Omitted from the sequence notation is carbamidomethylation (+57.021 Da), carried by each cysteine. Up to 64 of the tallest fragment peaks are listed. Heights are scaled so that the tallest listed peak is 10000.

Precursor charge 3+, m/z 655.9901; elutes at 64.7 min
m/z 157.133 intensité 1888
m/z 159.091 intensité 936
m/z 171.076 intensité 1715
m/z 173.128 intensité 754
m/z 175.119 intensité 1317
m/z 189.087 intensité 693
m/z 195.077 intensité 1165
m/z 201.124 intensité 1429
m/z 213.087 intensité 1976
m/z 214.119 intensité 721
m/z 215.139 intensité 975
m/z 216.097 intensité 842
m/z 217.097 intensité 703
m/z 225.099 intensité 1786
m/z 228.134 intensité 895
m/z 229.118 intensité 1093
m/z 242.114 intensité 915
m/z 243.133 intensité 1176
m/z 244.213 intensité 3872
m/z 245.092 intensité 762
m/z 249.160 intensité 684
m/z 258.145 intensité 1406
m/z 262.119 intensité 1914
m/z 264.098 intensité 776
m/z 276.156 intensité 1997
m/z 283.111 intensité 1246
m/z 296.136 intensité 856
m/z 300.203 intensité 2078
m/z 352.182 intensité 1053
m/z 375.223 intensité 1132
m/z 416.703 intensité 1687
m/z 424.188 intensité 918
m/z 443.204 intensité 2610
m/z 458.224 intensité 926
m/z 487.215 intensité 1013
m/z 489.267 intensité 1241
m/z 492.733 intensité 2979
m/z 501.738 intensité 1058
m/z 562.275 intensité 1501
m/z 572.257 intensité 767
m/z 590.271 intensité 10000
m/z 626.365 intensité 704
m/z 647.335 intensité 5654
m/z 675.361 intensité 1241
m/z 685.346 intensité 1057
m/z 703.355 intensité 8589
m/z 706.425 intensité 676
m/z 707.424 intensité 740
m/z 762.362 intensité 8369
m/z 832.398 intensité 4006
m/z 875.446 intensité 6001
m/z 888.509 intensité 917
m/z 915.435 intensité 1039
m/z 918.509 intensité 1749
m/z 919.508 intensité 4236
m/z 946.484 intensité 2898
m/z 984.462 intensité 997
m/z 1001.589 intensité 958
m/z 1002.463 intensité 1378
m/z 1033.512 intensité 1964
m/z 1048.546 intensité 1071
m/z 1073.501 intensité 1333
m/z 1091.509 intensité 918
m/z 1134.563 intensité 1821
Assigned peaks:
171.08 → internal-TS-H2O
189.09 → internal-TS
201.12 → internal-LD-CO
214.12 → internal-NV
215.14 → internal-IE-CO
216.10 → internal-TN
225.10 → b2
229.12 → internal-LD
243.13 → internal-IE
258.15 → y2-H2O
276.16 → y2
296.14 → b3
352.18 → b6^2
375.22 → y3
416.70 → b7^2
443.20 → b4
458.22 → b8-H2O^2
489.27 → y4
501.74 → b9-H2O^2
562.28 → a5
572.26 → b5-H2O
590.27 → b5
647.34 → y6
675.36 → a6
685.35 → b6-H2O
703.36 → b6
762.36 → y7
832.40 → b7
875.45 → y8
915.44 → b8-H2O
946.48 → y9
1002.46 → b9-H2O
1033.51 → y10
1073.50 → b10-H2O
1091.51 → b10
1134.56 → y11
Likeliest peptide: HSAFFIETSALDGTNVEK (0.99)
Modified residues: none; Molecular formula: C87H132N22O30; Mass error: +0.3 ppm; Share of listed intensity explained: 68%; Cleavages seen: 14 of 17; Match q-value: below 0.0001; Protein's organism: Entamoeba histolytica; Residues whose order the peaks leave open: H1-S2, G13-T14, E17-K18

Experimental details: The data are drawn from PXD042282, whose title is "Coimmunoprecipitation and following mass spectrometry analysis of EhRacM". The sample analysed here came from Entamoeba histolytica HM-1:IMSS. Experimental condition: strain: HM-1:IMSS; material: trophozoites; genotype: HA-EhRacM overexpression; treatment: DSP crosslinking; medium: BIS medium; extract: anti-HA co-immunoprecipitation eluate. The digestion used trypsin. Instrument: Orbitrap Fusion Lumos.